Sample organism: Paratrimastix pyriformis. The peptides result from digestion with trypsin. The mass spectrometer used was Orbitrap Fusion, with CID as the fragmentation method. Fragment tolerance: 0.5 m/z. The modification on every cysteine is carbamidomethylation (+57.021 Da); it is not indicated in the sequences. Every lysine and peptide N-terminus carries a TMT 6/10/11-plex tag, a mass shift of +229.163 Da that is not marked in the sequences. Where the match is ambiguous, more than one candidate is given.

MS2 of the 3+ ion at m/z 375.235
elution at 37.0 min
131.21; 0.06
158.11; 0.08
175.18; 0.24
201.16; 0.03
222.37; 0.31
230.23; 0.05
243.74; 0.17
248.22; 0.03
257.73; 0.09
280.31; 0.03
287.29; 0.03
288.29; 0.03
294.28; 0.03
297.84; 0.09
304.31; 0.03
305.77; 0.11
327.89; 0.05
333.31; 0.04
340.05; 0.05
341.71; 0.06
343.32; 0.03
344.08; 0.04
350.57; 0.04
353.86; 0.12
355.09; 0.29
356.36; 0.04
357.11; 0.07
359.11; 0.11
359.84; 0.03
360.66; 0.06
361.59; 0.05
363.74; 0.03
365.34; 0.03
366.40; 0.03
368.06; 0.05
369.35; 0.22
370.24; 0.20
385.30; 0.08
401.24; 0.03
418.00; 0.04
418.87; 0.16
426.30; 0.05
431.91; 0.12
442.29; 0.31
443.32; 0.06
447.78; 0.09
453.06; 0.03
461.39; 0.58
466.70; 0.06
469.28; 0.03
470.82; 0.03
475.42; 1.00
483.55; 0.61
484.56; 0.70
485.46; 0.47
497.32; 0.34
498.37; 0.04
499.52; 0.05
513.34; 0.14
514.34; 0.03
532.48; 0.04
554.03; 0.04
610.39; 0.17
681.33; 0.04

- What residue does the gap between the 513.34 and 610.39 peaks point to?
  Between the peaks lies a gap of 97.05, matching proline (P), for which the residue mass is 97.05.

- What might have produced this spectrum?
  GRAPAGPLR (99%)

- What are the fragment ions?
  475.42 b8^2
497.32 b3-17
222.37 b2^2
442.29 y4
175.18 y1
369.35 p-18^3
610.39 y6
418.87 b7^2
513.34 y5
305.77 y6^2
385.30 y3
158.11 y1-17
426.30 b2-17
498.37 b3-17 13C
681.33 y7
287.29 b1